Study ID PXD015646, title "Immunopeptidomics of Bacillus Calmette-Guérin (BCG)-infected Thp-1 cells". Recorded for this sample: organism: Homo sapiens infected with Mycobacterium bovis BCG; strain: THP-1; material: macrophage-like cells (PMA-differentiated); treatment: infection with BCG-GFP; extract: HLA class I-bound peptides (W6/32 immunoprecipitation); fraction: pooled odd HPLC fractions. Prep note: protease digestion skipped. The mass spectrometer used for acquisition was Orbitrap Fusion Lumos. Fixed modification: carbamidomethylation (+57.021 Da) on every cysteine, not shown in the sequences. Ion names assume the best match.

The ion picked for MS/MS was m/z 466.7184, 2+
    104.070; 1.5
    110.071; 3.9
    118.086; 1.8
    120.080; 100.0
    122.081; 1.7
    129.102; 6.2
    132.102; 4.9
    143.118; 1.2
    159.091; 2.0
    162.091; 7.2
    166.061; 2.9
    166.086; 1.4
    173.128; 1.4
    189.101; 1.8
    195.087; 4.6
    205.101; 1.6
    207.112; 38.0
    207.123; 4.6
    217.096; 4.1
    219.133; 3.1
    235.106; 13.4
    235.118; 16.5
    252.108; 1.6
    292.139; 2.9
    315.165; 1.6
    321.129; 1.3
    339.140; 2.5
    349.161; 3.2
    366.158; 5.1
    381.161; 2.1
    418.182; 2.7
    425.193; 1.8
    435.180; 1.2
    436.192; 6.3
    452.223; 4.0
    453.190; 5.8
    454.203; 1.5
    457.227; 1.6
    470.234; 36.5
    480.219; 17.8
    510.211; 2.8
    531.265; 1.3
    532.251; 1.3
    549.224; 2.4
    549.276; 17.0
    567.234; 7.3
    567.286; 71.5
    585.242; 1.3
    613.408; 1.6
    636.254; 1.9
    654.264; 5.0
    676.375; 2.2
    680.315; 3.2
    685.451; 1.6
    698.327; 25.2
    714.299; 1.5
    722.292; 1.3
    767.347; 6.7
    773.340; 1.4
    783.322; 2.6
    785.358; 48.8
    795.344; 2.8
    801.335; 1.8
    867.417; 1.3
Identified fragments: imm. H = 110.071; imm. F = 120.080; y1 = 132.102; HG internal = 195.087; a2 = 207.112; PH-28 internal = 207.123; b2-18 = 217.096; y2 = 219.133; b2 = 235.106; PH internal = 235.118; HGG internal = 252.108; PHG internal = 292.139; y4-18 = 315.165; HGGS internal = 339.140; PHGG internal = 349.161; MPH internal = 366.158; PHGGS internal = 436.192; y5-18 = 452.223; SMPH internal = 453.190; y5 = 470.234; y6-18 = 549.276; y6 = 567.286; y7-18 = 680.315; y7 = 698.327; b7 = 714.299; y8-18 = 767.347; a8 = 773.340; b8-18 = 783.322; y8 = 785.358; b8 = 801.335
Peptide candidates: {"FSMPHGGSL": "99%"}
Precursor error: +0.1 ppm | Explained intensity: 82% | Protein: POU domain, class 4, transcription factor 2 (POU4F2, Q12837) | Residues: 12-20 | Neutral mass: 931.422 Da